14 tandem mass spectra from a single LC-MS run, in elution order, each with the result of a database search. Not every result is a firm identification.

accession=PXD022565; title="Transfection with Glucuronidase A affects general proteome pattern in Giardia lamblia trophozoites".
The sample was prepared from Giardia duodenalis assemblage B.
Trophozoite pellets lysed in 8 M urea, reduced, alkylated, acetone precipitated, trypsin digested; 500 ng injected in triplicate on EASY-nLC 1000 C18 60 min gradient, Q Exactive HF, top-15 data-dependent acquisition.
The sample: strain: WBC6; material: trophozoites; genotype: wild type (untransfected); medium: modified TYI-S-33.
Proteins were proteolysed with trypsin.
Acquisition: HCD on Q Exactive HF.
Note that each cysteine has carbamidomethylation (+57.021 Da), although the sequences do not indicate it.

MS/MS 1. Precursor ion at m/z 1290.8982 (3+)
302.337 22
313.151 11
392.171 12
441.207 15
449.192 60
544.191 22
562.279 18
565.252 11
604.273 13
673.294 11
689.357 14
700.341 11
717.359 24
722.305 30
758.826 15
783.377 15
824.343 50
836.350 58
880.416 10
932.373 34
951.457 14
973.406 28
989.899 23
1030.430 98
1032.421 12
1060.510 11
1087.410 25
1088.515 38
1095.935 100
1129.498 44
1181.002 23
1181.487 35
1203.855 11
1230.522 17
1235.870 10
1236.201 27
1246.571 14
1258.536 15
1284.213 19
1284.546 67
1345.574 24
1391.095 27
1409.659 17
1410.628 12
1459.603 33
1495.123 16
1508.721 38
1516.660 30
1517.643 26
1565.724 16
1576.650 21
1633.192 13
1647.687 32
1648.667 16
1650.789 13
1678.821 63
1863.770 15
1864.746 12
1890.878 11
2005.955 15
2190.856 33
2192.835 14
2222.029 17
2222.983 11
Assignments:
mz,ion
392.171,y3+ +CGR
449.192,y4+ +G
562.279,y5+ +I
722.305,y6+ +C
836.350,y7+ +N
973.406,y8+ +H
1030.430,y9+ +G
1129.498,y10+ +V
565.252,y10++
1258.536,y11+ +E
1345.574,y12+ +S
673.294,y12++
1459.603,y13+ +N
1516.660,y14+ +G
758.826,y14++
1647.687,y15+ +M
824.343,y15++
1863.770,y17+ +TD
932.373,y17++
989.899,y18++ +D
2190.856,y20+ +PD
1095.935,y20++
1181.002,y22++ +GL
1230.522,y23++ +V
1391.095,y26++ +GTY
1495.123,y28++ +AH
1576.650,y29++ +Y
1633.192,y30++ +L
1235.870,y34+++
604.273,b5+
717.359,b6+ +L
880.416,b7+ +Y
951.457,b8+ +A
1088.515,b9+ +H
1246.571,b11+ +GT
1409.659,b12+ +Y
1508.721,b13+ +V
1565.724,b14+ +G
783.377,b14++
1678.821,b15+ +L
1890.878,b17+ +PD
2005.955,b18+ +D
2222.029,b20+ +TD
1087.410,y20-NH3++
700.341,b6-NH3+
689.357,a6+
1284.213,parent-H2O+++
1284.546,parent-NH3+++
313.151,int PNT
441.207,int PNTQ
544.191,int PDDTD
1236.201,y34+++ isotope
Hits: {"YPNTQLYAHGTYVGLPDDTDMGNSEVGHNCIGCGR selected as M+2": "99%"}
Elemental formula: C162H242N48O57S3
Backbone bonds with an ion: 26 of 34
Taxon: Giardia duodenalis
Observed mass: 3869.673 Da (M+2 peak)

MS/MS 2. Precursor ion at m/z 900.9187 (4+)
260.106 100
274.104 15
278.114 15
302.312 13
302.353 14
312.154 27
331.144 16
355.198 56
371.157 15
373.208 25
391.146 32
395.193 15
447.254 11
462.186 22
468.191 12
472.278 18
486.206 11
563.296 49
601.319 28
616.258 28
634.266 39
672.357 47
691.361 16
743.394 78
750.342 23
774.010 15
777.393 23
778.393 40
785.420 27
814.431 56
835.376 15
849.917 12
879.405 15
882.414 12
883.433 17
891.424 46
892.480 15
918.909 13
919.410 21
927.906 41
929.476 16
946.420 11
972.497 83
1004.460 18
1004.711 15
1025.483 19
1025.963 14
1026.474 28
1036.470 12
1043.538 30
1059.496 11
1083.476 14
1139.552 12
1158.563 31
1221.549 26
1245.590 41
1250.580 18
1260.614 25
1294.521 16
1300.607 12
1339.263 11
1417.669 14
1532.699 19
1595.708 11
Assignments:
mz,ion
373.208,y3+ +EPK
472.278,y4+ +V
601.319,y5+ +E
672.357,y6+ +A
743.394,y7+ +A
814.431,y8+ +A
972.497,y10+ +AS
1043.538,y11+ +A
1158.563,y12+ +D
1245.590,y13+ +S
1417.669,y15+ +TA
1532.699,y16+ +D
260.106,b2+ +MQ
391.146,b3+ +M
462.186,b4+ +A
634.266,b6+ +TA
946.420,b9+ +PTN
355.198,y3-H2O+
616.258,b6-H2O+
274.104,int ASD
312.154,int PVD
331.144,int QMA
Hits: {"MQMATAPTNPEPH(ox)GVEYPVDTASDAASAAAEVEPK selected as M+2": "40%", "MQMATAPTNPEPHGVEYP(ox)VDTASDAASAAAEVEPK selected as M+2": "35%", "MQMATAPTNP(ox)EPHGVEYPVDTASDAASAAAEVEPK selected as M+2": "10%", "MQMATAPTNPEP(ox)HGVEYPVDTASDAASAAAEVEPK selected as M+2": "10%"}
Localization is not certain.
Observed mass: 3599.646 Da (M+2 peak)

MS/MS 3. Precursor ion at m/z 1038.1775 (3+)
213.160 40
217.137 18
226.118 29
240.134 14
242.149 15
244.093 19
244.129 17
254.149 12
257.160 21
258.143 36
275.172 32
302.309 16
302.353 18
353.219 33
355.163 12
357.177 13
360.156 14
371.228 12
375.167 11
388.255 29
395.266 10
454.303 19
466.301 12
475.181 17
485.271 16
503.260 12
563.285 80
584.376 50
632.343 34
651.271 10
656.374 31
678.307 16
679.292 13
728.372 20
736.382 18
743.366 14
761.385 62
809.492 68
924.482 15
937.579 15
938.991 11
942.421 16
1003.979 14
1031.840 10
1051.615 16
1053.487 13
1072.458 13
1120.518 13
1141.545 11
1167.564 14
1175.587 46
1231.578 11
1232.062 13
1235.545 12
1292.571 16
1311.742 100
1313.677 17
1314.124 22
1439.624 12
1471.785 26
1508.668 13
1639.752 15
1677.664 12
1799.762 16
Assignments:
mz,ion
275.172,y2+ +QK
388.255,y3+ +I
584.376,y5+ +PV
809.492,y7+ +PQ
937.579,y8+ +K
1051.615,y9+ +N
1311.742,y11+ +PY
656.374,y11++
1471.785,y12+ +C
736.382,y12++
1175.587,y20++
244.129,b2+ +KD
485.271,b4+ +QL
632.343,b5+ +F
761.385,b6+ +E
503.260,b8++ +PF
1120.518,b9+ +D
1235.545,b10+ +D
1292.571,b11+ +G
1439.624,b12+ +F
1639.752,b14+ +SL
1799.762,b15+ +C
257.160,y2-H2O+
258.143,y2-NH3+
371.228,y3-NH3+
1231.578,y21-NH3++
226.118,b2-H2O+
355.163,b3-NH3+
743.366,b6-H2O+
1508.668,b13-H2O+
1031.840,parent-NH3+++
213.160,int VI
242.149,int QL
244.093,int DQ
357.177,int DQL
360.156,int PFD
375.167,int PYN
475.181,int PFDD
728.372,int PYNKPQ
Hits: {"KDQLFEPFDDGFSLCPYNKPQPVIQK selected as M+2": "99%"}
Elemental formula: C143H212N34O42S
Backbone bonds with an ion: 17 of 25
Observed mass: 3111.511 Da (M+2 peak)

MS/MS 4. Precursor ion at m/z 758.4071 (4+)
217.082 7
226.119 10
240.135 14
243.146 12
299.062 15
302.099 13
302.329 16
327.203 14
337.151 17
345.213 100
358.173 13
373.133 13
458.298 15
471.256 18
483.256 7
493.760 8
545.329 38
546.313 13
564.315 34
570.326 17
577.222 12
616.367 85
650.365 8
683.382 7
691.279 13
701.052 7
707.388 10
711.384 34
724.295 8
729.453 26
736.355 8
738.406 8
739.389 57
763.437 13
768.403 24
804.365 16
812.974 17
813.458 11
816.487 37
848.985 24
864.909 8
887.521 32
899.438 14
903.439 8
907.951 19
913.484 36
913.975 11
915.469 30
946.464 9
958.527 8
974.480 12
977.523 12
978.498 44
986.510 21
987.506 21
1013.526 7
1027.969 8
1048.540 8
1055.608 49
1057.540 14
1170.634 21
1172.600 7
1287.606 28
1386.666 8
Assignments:
mz,ion
345.213,y3+ +PTK
458.298,y4+ +L
545.329,y5+ +S
616.367,y6+ +A
729.453,y7+ +L
816.487,y8+ +S
887.521,y9+ +A
1055.608,y11+ +PA
1170.634,y12+ +D
763.437,y15++ +LNK
812.974,y16++ +V
977.523,y19++ +DDV
483.256,b4+
987.506,b18++
327.203,y3-H2O+
337.151,b3-H2O+
564.315,b5-H2O+
711.384,b6-H2O+
768.403,b7-H2O+
915.469,b8-H2O+
986.510,b9-H2O+
493.760,b9-H2O++
1057.540,b10-H2O+
1287.606,b12-H2O+
1386.666,b13-H2O+
978.498,b18-H2O++
226.119,int PQ
240.135,int PAA
243.146,int NK
302.099,int ADD
358.173,int NKD
373.133,int AADD
471.256,int LNKD
Hits: {"EPQKVFGFAADDVVLNKDPAASLASLPTK selected as M+2": "90%"}
Elemental formula: C137H218N34O43
Backbone bonds with an ion: 13 of 28
Observed mass: 3029.599 Da (M+2 peak)

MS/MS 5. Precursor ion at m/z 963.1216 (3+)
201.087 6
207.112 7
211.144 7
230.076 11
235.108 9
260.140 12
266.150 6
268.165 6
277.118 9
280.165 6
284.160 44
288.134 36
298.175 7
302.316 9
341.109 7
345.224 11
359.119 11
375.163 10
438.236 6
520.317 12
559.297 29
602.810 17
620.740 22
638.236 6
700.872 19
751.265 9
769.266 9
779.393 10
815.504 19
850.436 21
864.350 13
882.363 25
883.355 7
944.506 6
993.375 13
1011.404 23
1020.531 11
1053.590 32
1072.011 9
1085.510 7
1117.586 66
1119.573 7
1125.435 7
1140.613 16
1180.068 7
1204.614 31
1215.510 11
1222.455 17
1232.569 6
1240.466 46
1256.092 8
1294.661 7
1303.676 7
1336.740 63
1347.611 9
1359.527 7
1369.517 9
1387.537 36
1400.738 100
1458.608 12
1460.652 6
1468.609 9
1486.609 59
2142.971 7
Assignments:
mz,ion
345.224,y3+ +GLR
779.393,y7+
850.436,y8+ +A
1020.531,y10+ +GL
1117.586,y11+ +P
559.297,y11++
1204.614,y12+ +S
602.810,y12++
1303.676,y13+ +V
1400.738,y14+ +P
700.872,y14++
638.236,b6+
769.266,b7+ +M
882.363,b8+ +L
1011.404,b9+ +E
1125.435,b11+ +GG
1240.466,b12+ +D
620.740,b12++
1387.537,b13+ +F
1486.609,b14+ +V
1053.590,y11-CH4SO+
1140.613,y12-CH4SO+
1336.740,y14-CH4SO+
751.265,b7-H2O+
864.350,b8-H2O+
1222.455,b12-H2O+
1369.517,b13-H2O+
1468.609,b14-H2O+
1347.611,b27-H2O++
1458.608,a14+
230.076,int GGD
266.150,int PVS-H2O
268.165,int PGL
284.160,int PVS
359.119,int EGGD
438.236,int PVSPG
Hits: {"EGGPHCMLEGGDFVPVSPGLAMM(ox)GVGLR selected as M+1": "50%", "EGGPHCMLEGGDFVPVSPGLAM(ox)MGVGLR selected as M+1": "45%"}
Localization is not certain.
Observed mass: 2886.343 Da (M+1 peak)

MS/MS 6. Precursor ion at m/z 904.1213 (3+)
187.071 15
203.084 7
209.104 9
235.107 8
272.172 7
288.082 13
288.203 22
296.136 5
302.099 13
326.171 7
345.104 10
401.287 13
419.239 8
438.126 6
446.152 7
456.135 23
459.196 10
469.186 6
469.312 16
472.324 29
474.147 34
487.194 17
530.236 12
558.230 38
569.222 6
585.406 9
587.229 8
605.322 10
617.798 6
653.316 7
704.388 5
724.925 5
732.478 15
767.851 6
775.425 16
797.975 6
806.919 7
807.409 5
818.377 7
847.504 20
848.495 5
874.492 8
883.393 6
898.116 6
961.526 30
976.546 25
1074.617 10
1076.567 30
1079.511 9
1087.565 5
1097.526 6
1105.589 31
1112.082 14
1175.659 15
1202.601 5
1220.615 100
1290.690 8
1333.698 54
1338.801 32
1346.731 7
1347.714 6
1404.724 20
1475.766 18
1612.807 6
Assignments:
mz,ion
272.172,y2+ +PR
419.239,y3+ +F
605.322,y4+ +W
704.388,y5+ +V
775.425,y6+ +A
874.492,y7+ +V
961.526,y8+ +S
1074.617,y9+ +I
1175.659,y10+ +T
1290.690,y11+ +D
1404.724,y12+ +N
1475.766,y13+ +A
1612.807,y14+ +H
806.919,y14++
1076.567,y19++
1112.082,y20++ +A
487.194,b4+
558.230,b5+ +A
883.393,b8+ +PLD
1097.526,b10+ +IT
617.798,b11++ +H
653.316,b12++ +A
767.851,b14++ +ND
818.377,b15++ +T
469.186,b4-H2O+
1079.511,b10-H2O+
235.107,a2+
459.196,a4+
530.236,a5+
898.116,parent-NH3+++
296.136,int SHA
326.171,int PLD
Hits: {"DFSHAPLDITHANDTISVAVWFPR selected as M+1": "99%"}
Elemental formula: C124H181N33O36
Backbone bonds with an ion: 16 of 23
Observed mass: 2709.342 Da (M+1 peak)

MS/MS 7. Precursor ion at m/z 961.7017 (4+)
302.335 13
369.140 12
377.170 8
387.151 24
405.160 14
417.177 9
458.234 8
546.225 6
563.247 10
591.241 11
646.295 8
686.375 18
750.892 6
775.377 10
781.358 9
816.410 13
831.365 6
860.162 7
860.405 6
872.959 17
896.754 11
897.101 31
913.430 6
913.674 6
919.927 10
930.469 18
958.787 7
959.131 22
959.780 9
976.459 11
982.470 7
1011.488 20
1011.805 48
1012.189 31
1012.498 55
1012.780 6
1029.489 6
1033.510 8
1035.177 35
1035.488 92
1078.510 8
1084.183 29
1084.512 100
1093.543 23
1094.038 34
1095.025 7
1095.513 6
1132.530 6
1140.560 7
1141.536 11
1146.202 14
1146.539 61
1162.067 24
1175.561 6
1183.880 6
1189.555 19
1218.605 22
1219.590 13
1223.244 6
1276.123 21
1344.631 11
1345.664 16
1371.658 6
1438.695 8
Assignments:
mz,ion
686.375,y12++
750.892,y13++ +E
816.410,y14++ +M
872.959,y15++ +I
930.469,y16++ +D
1093.543,y18++ +YY
1162.067,y19++ +H
1218.605,y20++ +I
1276.123,y21++ +D
1344.631,y22++ +H
896.754,y22+++
958.787,y23+++ +W
982.470,y24+++ +A
1011.488,y25+++ +S
1035.177,y26+++ +A
1084.183,y27+++ +F
1146.202,y28+++ +W
405.160,b4+
591.241,b5+ +W
1141.536,b29+++
1084.512,y18-H2O++
387.151,b4-H2O+
377.170,a4+
563.247,a5+
417.177,int TEW
1094.038,y18++ isotope
1146.539,y28+++ isotope
Hits: {"SSTEWFASAWHDIHYYDIMEGAPTREEVIPFR selected as M+3": "99%"}
Elemental formula: C176H246N44O52S
Backbone bonds with an ion: 17 of 31
Observed mass: 3842.778 Da (M+3 peak)

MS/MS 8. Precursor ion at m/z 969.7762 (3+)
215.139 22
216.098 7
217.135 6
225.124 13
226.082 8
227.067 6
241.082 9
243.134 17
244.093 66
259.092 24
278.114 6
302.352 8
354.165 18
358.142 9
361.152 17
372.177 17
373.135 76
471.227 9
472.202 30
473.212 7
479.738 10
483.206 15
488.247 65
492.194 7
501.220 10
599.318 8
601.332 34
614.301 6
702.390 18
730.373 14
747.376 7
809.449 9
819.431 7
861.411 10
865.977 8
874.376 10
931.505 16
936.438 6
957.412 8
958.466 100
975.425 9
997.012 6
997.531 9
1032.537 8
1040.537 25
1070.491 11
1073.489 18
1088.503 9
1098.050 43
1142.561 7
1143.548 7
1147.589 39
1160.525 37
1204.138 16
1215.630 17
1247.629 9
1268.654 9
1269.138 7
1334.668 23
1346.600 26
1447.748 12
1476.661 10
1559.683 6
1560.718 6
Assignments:
mz,ion
488.247,y4+
601.332,y5+ +L
730.373,y6+ +E
861.411,y7+ +M
958.466,y8+ +P
479.738,y8++
1073.489,y9+ +D
1160.525,y10+ +S
1346.600,y11+ +W
1560.718,y13+ +TL
244.093,b2+ +NE
373.135,b3+ +E
472.202,b4+ +V
1559.683,b14+
226.082,b2-H2O+
227.067,b2-NH3+
216.098,a2+
215.139,int TL
225.124,int EL-H2O
241.082,int EE-H2O
243.134,int EL
259.092,int EE
358.142,int PME
471.227,int PMEL
599.318,int PFSGPI
Hits: {"NEEVPFSGPICDTLWSDPMELPTDR selected as M+2": "99%"}
Elemental formula: C126H189N31O44S2
Backbone bonds with an ion: 12 of 24
Taxon: Giardia duodenalis
Observed mass: 2906.307 Da (M+2 peak)

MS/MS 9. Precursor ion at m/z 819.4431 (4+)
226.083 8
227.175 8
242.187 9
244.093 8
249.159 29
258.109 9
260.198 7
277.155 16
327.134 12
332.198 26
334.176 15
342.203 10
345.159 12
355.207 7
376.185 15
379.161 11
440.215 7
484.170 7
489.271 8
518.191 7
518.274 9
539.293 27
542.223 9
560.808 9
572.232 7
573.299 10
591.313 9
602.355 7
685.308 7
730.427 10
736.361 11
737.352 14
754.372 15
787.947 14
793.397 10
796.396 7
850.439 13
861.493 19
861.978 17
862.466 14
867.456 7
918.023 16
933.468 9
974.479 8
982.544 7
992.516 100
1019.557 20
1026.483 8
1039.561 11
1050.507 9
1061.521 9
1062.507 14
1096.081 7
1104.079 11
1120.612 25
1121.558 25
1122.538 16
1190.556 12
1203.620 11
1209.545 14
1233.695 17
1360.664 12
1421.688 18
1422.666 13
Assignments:
mz,ion
355.207,y3+ +HAK
539.293,y5+ +PS
334.176,y6++ +Q
796.396,y7+ +E
992.516,y9+ +PV
1120.612,y10+ +K
560.808,y10++
1233.695,y11+ +L
730.427,y13++ +LL
787.947,y14++ +D
861.493,y15++ +F
918.023,y16++ +L
982.544,y17++ +E
1039.561,y18++ +N
1104.079,y19++ +E
1203.620,y21++ +AQ
591.313,b5+
754.372,b6+ +Y
867.456,b7+ +I
573.299,b5-H2O+
736.361,b6-H2O+
737.352,b6-NH3+
850.439,b7-NH3+
226.083,int EN-H2O
227.175,int LL
242.187,int LK
244.093,int EN
249.159,int YI-CO
258.109,int QE
277.155,int YI
327.134,int YY
342.203,int DLL
376.185,int LFD
379.161,int NTY
440.215,int YYI
489.271,int LFDL
542.223,int NTYY
Hits: {"VLNTYYIAQENELFDLLLKPVEQPSHAK selected as M+2": "90%"}
Elemental formula: C151H234N36O45
Backbone bonds with an ion: 17 of 27
Observed mass: 3273.743 Da (M+2 peak)

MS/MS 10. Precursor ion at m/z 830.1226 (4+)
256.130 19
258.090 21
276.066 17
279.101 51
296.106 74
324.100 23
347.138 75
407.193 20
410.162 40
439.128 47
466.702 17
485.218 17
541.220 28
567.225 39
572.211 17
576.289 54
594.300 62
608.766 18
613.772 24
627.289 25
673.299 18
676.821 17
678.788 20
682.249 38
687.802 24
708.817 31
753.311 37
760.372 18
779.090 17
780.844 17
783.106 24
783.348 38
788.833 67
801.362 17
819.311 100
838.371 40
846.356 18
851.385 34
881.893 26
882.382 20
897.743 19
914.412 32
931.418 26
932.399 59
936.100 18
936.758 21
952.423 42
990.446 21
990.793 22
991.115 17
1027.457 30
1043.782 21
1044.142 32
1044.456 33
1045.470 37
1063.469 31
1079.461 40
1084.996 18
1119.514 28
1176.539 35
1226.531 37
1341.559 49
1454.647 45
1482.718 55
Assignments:
mz,ion
279.101,y2+ +ME
407.193,y3+ +K
567.225,y4+ +C
682.249,y5+ +D
819.311,y6+ +H
410.162,y6++
932.399,y7+ +L
466.702,y7++
1079.461,y8+ +F
1226.531,y9+ +F
613.772,y9++
1341.559,y10+ +D
1454.647,y11+ +L
897.743,y23+++
936.100,y24+++ +D
990.446,y25+++ +Y
1043.782,y26+++ +C
347.138,b3+ +SVC
780.844,b14++
846.356,b15++ +M
881.893,b16++ +A
931.418,b17++ +V
1045.470,b19++ +LD
276.066,int DC
296.106,int CY-CO
324.100,int CY
439.128,int CYD
541.220,int HDCK
Hits: {"SVCYDEAGNRLHSAMAVLDFFLHDCKME selected as M+2": "99%"}
Elemental formula: C142H215N39O45S4
Backbone bonds with an ion: 17 of 27
Observed mass: 3316.461 Da (M+2 peak)

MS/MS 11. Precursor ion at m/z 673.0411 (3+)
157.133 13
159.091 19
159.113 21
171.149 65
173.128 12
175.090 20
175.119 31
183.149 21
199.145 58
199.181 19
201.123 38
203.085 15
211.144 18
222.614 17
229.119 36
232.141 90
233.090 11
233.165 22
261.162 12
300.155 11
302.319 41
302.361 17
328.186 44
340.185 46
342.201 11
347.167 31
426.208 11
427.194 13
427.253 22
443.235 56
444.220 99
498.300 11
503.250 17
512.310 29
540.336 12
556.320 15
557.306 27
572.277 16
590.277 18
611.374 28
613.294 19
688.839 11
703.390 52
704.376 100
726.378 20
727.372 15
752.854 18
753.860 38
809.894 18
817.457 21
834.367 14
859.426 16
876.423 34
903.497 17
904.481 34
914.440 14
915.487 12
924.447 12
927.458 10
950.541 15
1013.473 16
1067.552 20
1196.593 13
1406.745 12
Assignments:
mz,ion
175.119,y1+ +R
232.141,y2+ +G
347.167,y3+ +N(deam)
444.220,y4+ +P
222.614,y4++
557.306,y5+ +L
704.376,y6+ +F
817.457,y7+ +I
904.481,y8+ +S
1067.552,y9+ +Y
1196.593,y10+ +E
1406.745,y12+ +PL
199.145,b2+ +VV
328.186,b3+ +E
427.253,b4+ +V
540.336,b5+ +L
611.374,b6+ +A
950.541,b9+ +PLE
426.208,y4-H2O+
427.194,y4-NH3+
590.277,y10-NH3++
171.149,a2+
173.128,int SI-CO
183.149,int PL-CO
201.123,int SI
211.144,int PL
229.119,int VE
233.165,int IF-CO
261.162,int IF
340.185,int PLE
342.201,int EVL
503.250,int PLEY
Hits: {"VVEVLAPLEYSIFLPN(deam)GR": "99%"}
Elemental formula: C95H149N21O27
Backbone bonds with an ion: 15 of 17
Taxon: Giardia duodenalis
Observed mass: 2016.101 Da

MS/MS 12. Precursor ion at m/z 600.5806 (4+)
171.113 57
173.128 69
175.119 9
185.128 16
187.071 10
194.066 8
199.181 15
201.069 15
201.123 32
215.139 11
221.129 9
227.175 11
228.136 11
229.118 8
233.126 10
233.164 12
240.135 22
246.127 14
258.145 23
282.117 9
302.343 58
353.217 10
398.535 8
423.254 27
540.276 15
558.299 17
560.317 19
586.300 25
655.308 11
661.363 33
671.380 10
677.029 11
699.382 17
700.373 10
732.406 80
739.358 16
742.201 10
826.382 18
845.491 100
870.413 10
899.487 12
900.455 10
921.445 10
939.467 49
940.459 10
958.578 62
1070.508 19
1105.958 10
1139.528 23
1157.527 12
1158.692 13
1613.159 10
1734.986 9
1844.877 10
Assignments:
mz,ion
423.254,y3+ +YLK
560.317,y4+ +H
661.363,y5+ +T
221.129,y5+++
732.406,y6+ +A
845.491,y7+ +L
958.578,y8+ +I
1158.692,y10+ +SL
171.113,b2+ +GL
258.145,b3+ +S
939.467,b10+
240.135,b3-H2O+
353.217,b4-H2O+
921.445,b10-H2O+
173.128,int LS-CO
185.128,int LA
199.181,int LI-CO
201.123,int LS
227.175,int LI
228.136,int GGL
282.117,int GHS
Hits: {"GLSIVGHSMGGLMSLILATHYLK selected as M+1": "90%"}
Elemental formula: C108H180N28O29S2
Backbone bonds with an ion: 10 of 22
Observed mass: 2398.293 Da (M+1 peak)

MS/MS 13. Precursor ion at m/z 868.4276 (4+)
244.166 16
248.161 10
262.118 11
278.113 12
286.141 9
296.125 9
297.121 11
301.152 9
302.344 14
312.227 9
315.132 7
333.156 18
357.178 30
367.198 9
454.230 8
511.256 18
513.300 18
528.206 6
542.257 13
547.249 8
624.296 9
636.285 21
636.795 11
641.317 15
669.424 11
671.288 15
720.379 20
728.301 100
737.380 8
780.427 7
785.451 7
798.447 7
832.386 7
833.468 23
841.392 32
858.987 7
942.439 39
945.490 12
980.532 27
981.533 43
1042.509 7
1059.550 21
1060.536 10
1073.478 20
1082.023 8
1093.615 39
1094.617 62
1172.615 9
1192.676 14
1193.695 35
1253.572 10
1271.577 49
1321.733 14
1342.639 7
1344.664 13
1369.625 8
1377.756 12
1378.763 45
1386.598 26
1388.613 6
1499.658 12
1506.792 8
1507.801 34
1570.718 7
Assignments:
mz,ion
367.198,y3+ +YGK
454.230,y4+ +S
511.256,y5+ +G
671.288,y6+ +C
728.301,y7+ +G
841.392,y8+ +I
942.439,y9+ +T
1073.478,y10+ +M
1271.577,y12+ +PT
636.285,y12++
1386.598,y13+ +D
1499.658,y14+ +L
1570.718,y15+ +A
312.227,b3+ +IVV
513.300,b5+ +NS
1253.572,y12-H2O+
1369.625,y26-NH3++
1342.639,b14-H2O+
262.118,int FGG
286.141,int IGD
297.121,int NSP(ox)-H2O
301.152,int VNS
315.132,int NSP(ox)
333.156,int NFA
Hits: {"IVVNSP(ox)STFGGIGDLYNFALDPTMTIGCGSYGK selected as M+3": "50%", "IVVNSPSTFGGIGDLYNFALDPTM(ox)TIGCGSYGK selected as M+3": "20%", "IVVNSPSTFGGIGDLYNFAIDPTM(ox)TIGCGSYGK selected as M+3": "20%"}
Observed mass: 3469.681 Da (M+3 peak)

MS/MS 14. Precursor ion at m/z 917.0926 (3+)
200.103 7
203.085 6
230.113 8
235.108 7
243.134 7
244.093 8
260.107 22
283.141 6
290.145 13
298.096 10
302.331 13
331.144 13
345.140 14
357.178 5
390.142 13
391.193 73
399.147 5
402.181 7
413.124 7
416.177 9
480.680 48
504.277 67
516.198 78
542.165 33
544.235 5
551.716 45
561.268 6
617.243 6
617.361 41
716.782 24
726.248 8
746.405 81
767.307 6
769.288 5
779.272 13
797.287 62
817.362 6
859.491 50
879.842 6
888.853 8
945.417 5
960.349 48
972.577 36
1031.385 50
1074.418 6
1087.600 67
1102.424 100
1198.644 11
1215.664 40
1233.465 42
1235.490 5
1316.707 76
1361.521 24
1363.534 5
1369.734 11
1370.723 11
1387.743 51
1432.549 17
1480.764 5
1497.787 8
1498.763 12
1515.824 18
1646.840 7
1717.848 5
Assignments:
mz,ion
290.145,y2+ +DR
391.193,y3+ +T
504.277,y4+ +I
617.361,y5+ +I
746.405,y6+ +E
859.491,y7+ +I
972.577,y8+ +L
1087.600,y9+ +D
1215.664,y10+ +Q
1316.707,y11+ +T
1387.743,y12+ +A
1646.840,y14+ +MQ
298.096,b2+ +HC
413.124,b3+ +D
542.165,b4+ +E
726.248,b6+ +PS
797.287,b7+ +A
399.147,b7++
960.349,b8+ +Y
480.680,b8++
1031.385,b9+ +A
516.198,b9++
1102.424,b10+ +A
551.716,b10++
1233.465,b11+ +M
617.243,b11++
1361.521,b12+ +Q
1432.549,b13+ +A
716.782,b13++
767.307,b14++ +T
888.853,b16++ +QD
1369.734,y12-H2O+
1370.723,y12-NH3+
1497.787,y13-H2O+
1498.763,y13-NH3+
779.272,b7-H2O+
390.142,b7-H2O++
879.842,b16-H2O++
769.288,a7+
200.103,int QA
203.085,int AM
230.113,int TQ
235.108,int AY
243.134,int IE
244.093,int QD
260.107,int MQ
331.144,int AMQ
345.140,int TQD
357.178,int QDL
402.181,int AAMQ
416.177,int ATQD
561.268,int PSAYAA
Hits: {"HCDEPSAYAAMQATQDLIEIITDR selected as M+1": "99%"}
Elemental formula: C115H182N32O42S2
Backbone bonds with an ion: 20 of 23
Taxon: Giardia duodenalis
Observed mass: 2748.256 Da (M+1 peak)